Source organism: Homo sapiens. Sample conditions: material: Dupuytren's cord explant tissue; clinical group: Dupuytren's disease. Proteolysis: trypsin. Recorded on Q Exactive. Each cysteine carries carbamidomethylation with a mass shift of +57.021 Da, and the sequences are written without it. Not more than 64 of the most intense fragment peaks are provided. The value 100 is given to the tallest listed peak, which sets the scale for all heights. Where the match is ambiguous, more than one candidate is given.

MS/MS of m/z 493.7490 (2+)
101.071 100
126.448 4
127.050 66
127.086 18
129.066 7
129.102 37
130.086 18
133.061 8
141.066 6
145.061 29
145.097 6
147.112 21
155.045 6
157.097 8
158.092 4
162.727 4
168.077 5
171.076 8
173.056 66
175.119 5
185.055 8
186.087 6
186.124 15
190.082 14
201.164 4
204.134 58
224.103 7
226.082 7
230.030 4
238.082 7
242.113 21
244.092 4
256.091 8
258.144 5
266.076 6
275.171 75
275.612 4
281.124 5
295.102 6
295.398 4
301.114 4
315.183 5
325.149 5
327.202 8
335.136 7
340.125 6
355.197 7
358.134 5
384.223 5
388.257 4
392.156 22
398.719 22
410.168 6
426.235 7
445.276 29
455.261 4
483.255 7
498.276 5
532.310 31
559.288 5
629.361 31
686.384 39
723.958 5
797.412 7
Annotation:
- 147.112: y1 +K
- 204.134: y2 +G
- 275.171: y3 +A
- 388.257: y4 +L
- 445.276: y5 +G
- 532.310: y6 +S
- 629.361: y7 +P
- 315.183: y7²⁺
- 686.384: y8 +G
- 173.056: b2 +GD
- 301.114: b3 +Q
- 358.134: b4 +G
- 129.102: y1-H2O
- 130.086: y1-NH3
- 186.124: y2-H2O
- 258.144: y3-NH3
- 797.412: y9-NH3
- 398.719: y9-H2O²⁺
- 155.045: b2-H2O
- 340.125: b4-H2O
- 145.061: a2
- 129.066: AG internal
- 158.092: QG-CO internal
- 186.087: QG internal
- 224.103: GPS-H2O internal
- 242.113: GPS internal
- 244.092: DQ internal
- 355.197: PSGL internal
- 426.235: PSGLA internal
- 483.255: PSGLAG internal
- 101.071: imm(Q)
Peptide: GDQGPSGLAGK 0.99
Modifications: none; Elemental formula: C40H67N13O16; Mass error: +0.6 ppm; Bond coverage: 9 of 10; Neutral mass: 985.483 Da; Order taken from the database: G1-D2